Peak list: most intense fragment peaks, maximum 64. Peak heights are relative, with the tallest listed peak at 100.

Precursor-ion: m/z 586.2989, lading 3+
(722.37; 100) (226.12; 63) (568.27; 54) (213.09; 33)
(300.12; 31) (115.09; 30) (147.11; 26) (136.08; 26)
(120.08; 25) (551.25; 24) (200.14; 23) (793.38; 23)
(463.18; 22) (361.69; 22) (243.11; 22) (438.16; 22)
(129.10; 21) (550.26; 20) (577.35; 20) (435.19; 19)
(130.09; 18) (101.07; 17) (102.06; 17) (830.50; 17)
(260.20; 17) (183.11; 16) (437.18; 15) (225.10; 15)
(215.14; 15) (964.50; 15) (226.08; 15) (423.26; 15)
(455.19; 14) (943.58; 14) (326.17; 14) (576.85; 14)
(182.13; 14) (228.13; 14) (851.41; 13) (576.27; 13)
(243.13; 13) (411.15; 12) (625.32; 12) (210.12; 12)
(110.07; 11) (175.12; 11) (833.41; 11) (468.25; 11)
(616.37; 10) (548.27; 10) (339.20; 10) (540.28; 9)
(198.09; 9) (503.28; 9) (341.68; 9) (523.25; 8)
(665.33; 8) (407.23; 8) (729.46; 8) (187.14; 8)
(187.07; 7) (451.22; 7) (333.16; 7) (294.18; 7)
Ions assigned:
722.37	y6
226.12	PQ internal
568.27	b5
213.09	PD internal
300.12	PSD internal
147.11	y1
136.08	Imm-Y
551.25	b5-NH3
793.38	b7
463.18	PSDY internal
361.69	y6^2
243.11	b2
438.16	b4-NH3
129.10	y1-H2O
550.26	b5-H2O
130.09	y1-NH3
101.07	a1
102.06	Imm-E
260.20	y2
437.18	b4-H2O
225.10	b2-H2O
215.14	LE-CO internal
964.50	y8
226.08	b2-NH3
423.26	y3
455.19	b4
326.17	PDI internal
851.41	y7
576.27	PSDYL internal
243.13	LE internal
625.32	y5
833.41	y7-H2O
468.25	PQLE internal
339.20	IPQ internal
540.28	a5
665.33	b6
Shortlist:
1) QNPDIPQLEPSDYLK	secure
Mods: none; Elemental formula: C78H121N19O27; Matched intensity: 69%; Backbone bonds with an ion: 11 of 14; Observed mass: 1755.875 Da; Order not fixed by the main ion series: Q1-N2, P3-D4, S11-D12

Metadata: The biological source of the sample is Homo sapiens. Experimental condition: method: Q Exactive, LC-MS/MS. The protease used was trypsin. These are HCD spectra.